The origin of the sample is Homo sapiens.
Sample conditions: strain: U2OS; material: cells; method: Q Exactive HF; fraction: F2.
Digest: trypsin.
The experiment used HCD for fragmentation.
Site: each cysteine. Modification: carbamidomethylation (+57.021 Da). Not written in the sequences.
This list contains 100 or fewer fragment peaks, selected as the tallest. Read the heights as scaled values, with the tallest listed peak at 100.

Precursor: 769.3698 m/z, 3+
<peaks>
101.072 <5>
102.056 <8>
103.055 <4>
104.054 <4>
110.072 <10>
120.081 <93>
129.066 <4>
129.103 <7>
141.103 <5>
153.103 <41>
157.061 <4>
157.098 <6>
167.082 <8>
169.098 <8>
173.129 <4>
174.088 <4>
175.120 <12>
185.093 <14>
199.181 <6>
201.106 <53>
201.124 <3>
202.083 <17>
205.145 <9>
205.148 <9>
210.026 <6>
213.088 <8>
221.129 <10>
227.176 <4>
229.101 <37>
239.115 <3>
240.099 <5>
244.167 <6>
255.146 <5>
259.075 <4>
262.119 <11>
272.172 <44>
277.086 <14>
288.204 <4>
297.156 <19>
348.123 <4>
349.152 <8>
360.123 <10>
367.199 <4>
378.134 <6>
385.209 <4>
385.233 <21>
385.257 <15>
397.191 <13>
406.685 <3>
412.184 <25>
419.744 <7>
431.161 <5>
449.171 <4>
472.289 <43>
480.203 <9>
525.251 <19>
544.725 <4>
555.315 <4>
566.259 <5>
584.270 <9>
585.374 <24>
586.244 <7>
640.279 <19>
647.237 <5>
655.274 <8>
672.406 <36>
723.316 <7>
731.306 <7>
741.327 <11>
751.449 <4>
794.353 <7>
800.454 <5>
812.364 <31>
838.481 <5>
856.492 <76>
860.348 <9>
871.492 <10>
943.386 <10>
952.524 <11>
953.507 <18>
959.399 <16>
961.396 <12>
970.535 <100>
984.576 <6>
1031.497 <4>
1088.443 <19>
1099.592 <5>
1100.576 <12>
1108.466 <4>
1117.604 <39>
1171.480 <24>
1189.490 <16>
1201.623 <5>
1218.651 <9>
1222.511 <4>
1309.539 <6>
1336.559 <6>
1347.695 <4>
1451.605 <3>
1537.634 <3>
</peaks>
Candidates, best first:
1. PMPAQDTAM[Oxidation]ETFNSPSLSLPR: 99%
PTMs: oxidation on M9; Precursor error: +6.8 ppm; Bonds covered: 18 of 20; Protein: Prickle planar cell polarity protein 3 (PRICKLE3, O43900); Protein positions: 577-597; Neutral mass: 2305.088 Da
Assigned peaks:
y1 175.120
y2 272.172
y3 385.257
y4 472.289
y5 585.374
y6 672.406
y7²⁺ 385.233
y8 856.492
y9 970.535
y10 1117.604
y11 1218.651
y12 1347.695
b2 229.101
b4 397.191
b5 525.251
b6 640.279
b7 741.327
b8 812.364
b9 959.399
b10 1088.443
b11 1189.490
b12 1336.559
b14 1537.634
y2-NH3 255.146
y7-H2O 751.449
y8-H2O 838.481
y8-H2O²⁺ 419.744
y9-H2O 952.524
y9-NH3 953.507
y10-H2O 1099.592
y10-NH3 1100.576
y11-NH3 1201.623
b7-H2O 723.316
b8-H2O 794.353
b11-H2O 1171.480
a2 201.106
PA-CO internal 141.103
SP-CO internal 157.098
SP-H2O internal 167.082
PA internal 169.098
SL-CO internal 173.129
NS-CO internal 174.088
SP internal 185.093
SL internal 201.124
NS internal 202.083
M[Oxidation]E-H2O internal 259.075
FN internal 262.119
M[Oxidation]E internal 277.086
PAQ internal 297.156
AM[Oxidation]E internal 348.123
FNS internal 349.152
M[Oxidation]ET-H2O internal 360.123
M[Oxidation]ET internal 378.134
SPSL internal 385.209
PAQD internal 412.184
TAM[Oxidation]E internal 449.171
PAQDTA internal 584.270
immonium Q 101.072
immonium E 102.056
immonium M 104.054
immonium F 120.081